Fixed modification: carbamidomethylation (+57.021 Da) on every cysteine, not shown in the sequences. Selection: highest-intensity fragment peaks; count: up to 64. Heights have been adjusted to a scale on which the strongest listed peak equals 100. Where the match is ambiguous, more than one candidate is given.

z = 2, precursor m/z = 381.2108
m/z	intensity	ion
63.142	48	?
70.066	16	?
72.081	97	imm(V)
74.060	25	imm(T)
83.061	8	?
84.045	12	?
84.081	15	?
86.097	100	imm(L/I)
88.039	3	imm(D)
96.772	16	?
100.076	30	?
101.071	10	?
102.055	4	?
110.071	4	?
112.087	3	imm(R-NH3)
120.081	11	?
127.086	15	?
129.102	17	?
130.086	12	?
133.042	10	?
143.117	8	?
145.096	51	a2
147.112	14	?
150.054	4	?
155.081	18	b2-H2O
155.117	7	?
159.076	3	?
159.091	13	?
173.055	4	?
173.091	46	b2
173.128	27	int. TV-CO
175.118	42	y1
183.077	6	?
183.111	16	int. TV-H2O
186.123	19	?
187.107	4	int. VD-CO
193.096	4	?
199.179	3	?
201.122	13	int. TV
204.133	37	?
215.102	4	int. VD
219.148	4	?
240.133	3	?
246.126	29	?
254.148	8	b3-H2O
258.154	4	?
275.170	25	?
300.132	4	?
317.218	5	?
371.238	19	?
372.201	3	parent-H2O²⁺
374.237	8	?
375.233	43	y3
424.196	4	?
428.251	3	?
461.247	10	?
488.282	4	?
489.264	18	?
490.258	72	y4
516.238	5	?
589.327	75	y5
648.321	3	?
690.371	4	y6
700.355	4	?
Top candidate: ATVDSIR (very strong)
Mods: none
Calculated mass: 760.4079 Da
Precursor mass error: -1.1 ppm
Neutral mass: 760.407 Da
Order taken from the database: S5-I6

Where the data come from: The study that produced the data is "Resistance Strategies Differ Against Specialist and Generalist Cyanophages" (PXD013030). The sample: organism: Synechococcus; treatment: cyanophage infection. The digest was prepared with trypsin. Spectra were recorded on Q Exactive using HCD fragmentation.